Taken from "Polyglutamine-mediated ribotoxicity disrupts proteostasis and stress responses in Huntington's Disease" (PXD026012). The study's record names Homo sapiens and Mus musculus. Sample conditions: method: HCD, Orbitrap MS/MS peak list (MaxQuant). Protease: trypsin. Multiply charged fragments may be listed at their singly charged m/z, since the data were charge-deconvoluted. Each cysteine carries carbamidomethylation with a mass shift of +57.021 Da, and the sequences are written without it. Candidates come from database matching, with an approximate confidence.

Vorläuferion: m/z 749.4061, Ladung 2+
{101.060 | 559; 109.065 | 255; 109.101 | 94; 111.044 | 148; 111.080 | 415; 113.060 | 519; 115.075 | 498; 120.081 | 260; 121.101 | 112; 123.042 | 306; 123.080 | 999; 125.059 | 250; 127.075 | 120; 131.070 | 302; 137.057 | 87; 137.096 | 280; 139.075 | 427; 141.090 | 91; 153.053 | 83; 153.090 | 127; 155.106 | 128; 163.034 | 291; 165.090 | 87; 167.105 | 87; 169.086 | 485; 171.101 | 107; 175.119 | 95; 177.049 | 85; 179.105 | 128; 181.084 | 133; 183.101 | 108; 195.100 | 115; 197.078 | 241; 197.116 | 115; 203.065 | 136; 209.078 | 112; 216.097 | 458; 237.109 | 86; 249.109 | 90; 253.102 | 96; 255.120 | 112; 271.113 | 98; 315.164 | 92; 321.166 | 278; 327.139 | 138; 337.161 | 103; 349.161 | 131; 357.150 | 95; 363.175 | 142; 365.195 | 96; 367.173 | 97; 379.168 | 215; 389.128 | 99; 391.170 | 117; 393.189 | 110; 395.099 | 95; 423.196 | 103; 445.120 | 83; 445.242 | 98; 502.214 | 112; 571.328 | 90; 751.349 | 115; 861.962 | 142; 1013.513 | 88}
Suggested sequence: (+42.01)-SDSGLLALQPWIR
Reliability: 0.60
Alternative assignments: TGRDRVPTYLYR via the M+1 peak (0.05)
The fragments do not clearly separate these candidates.
Observed mass: 1496.798 Da
Explained peaks, taking the likeliest candidate: 502.214 is b5; 389.128 is b4; 175.119 is y1; 571.328 is y4